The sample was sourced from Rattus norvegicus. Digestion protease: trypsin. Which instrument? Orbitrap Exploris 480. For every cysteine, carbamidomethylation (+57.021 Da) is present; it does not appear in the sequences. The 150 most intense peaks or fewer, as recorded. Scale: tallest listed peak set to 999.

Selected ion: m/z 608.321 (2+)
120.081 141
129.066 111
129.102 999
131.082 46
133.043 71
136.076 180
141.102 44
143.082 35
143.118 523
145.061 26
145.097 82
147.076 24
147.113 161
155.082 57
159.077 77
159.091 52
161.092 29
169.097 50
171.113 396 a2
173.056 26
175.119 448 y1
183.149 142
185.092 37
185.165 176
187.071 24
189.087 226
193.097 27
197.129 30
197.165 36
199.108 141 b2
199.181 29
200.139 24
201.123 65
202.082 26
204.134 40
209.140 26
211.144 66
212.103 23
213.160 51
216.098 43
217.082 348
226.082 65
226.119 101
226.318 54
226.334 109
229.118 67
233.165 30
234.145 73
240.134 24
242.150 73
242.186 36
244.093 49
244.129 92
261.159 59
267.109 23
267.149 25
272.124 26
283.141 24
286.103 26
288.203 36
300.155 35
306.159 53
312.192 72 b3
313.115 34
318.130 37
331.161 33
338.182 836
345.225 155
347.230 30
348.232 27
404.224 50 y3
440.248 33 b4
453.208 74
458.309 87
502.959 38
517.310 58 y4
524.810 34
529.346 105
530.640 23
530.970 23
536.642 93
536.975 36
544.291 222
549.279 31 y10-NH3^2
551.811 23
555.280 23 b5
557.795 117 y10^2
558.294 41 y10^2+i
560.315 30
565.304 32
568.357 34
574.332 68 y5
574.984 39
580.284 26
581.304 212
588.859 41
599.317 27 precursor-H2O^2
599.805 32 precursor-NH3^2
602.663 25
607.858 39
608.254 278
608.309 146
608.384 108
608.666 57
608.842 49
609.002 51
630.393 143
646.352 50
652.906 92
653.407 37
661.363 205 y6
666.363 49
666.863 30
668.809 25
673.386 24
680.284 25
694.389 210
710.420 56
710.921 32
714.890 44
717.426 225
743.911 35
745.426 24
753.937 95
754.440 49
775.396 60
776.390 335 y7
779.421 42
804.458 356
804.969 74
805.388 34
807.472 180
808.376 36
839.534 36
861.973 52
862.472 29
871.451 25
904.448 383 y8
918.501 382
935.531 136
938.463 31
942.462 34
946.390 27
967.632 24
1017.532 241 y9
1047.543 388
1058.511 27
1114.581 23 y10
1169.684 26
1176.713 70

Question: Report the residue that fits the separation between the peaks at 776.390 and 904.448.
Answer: Delta = 128.058; match: glutamine (Q) (residue mass 128.059).

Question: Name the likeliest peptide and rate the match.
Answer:
1) TPLQDSGITQR: very high, 99%

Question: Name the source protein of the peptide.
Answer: tRNA N6-adenosine threonylcarbamoyltransferase (Osgep, Q9WVS2), residues 313 to 323.

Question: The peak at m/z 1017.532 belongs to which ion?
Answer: The peak at m/z 1017.532 comes from y9, that is, the last 9 residues (LQDSGITQR), charge 1+.